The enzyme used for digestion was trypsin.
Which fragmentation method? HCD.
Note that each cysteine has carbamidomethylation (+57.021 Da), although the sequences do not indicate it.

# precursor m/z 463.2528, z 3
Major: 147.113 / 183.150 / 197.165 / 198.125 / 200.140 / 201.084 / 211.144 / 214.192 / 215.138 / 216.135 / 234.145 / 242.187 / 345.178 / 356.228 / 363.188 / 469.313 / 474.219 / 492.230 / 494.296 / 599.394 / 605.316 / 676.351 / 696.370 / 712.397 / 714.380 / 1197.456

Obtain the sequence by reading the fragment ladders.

Precursor m/z = 463.2528, charge = 3+, neutral mass = 1386.737 Da.

From the C-terminus, the y series, with water plus one proton (19.018) as its origin:
y1 147.113: +128.095 = K
y2 234.145: +87.032 = S
y3 363.188: +129.043 = E
y4 492.230: +129.042 = E
y5 605.316: +113.086 = L/I
y6 676.351: +71.035 = A
The whole peptide (MH+) lies 711.39 above the last y ion, matching residues left unassigned

b series | from N-terminus | start H+ (1.007):
b2 242.187: +241.180 = a gap that fits K + L/I (order open)
b3 356.228: +114.041 = N
b4 469.313: +113.085 = L/I
b6 712.397: +243.084 = a gap that fits D + Q, or E + N, or G + W (order open)

Result: <241.180>NL<243.084>ALEESK, incomplete where a mass is shown. L is written for L/I.

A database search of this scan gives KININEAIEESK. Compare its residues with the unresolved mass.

241.180: KI, 241.179 by calculation
243.084: NE, 243.086 by calculation
The peptide's calculated mass is 1386.735 Da.

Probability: 99%
Interpreted peaks: 147.11 y1 | 492.23 y4 | 234.15 y2 | 605.32 y5 | 356.23 b3 | 676.35 y6 | 345.18 y3-H2O | 363.19 y3 | 474.22 y4-H2O | 712.40 b6 | 469.31 b4 | 242.19 b2 | 216.14 y2-H2O | 214.19 a2